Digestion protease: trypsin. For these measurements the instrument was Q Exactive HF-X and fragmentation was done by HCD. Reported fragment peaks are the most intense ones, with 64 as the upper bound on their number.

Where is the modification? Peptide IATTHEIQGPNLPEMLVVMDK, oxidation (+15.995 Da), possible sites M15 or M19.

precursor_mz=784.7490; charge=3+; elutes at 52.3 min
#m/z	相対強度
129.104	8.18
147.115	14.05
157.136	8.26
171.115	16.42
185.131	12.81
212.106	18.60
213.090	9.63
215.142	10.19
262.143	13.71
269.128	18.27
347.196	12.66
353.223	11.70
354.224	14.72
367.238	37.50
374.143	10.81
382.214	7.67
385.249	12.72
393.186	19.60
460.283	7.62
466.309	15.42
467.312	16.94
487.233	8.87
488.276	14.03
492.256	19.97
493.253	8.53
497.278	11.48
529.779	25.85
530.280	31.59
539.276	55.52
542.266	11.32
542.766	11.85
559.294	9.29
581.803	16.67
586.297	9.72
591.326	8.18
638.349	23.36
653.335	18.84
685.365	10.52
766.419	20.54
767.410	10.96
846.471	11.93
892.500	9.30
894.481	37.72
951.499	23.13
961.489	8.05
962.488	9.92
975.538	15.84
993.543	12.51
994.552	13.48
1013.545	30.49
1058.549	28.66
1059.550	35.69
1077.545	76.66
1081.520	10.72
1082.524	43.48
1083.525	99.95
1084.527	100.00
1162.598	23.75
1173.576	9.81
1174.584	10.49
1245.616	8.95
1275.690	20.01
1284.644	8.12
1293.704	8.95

Site assignment: M15 (IATTHEIQGPNLPEM[Oxidation]LVVMDK). The ions y3 at 393.186, y4 at 492.256 and y5 at 591.326 fit M15 and not M19.

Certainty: 99%
Interpreted peaks: 147.115 [y1], 262.143 [y2], 393.186 [y3], 492.256 [y4], 591.326 [y5], 1077.545 [y9], 539.276 [y9^2+], 185.131 [b2], 653.335 [b6], 766.419 [b7], 894.481 [b8], 951.499 [b9], 1162.598 [b11], 581.803 [b11^2+], 1275.690 [b12], 638.349 [b12^2+], 129.104 [y1-H2O], 962.488 [y8-H2O], 1013.545 [y9-CH4SO], 157.136 [a2], 212.106 [int PN], 269.128 [int GPN], 374.143 [int PEM[Oxidation]], 382.214 [int GPNL], 586.297 [int PEM[Oxidation]LV], 685.365 [int PEM[Oxidation]LVV]
Probably co-isolated: LLNHTLAETLADPDSGEIIAEK, charge 3, m/z 784.09; its peaks: 347.196 [y3], 460.283 [y4], 846.471 [y8], 892.500 [b8], 993.543 [b9], 1058.549 [y10], 1173.576 [y11]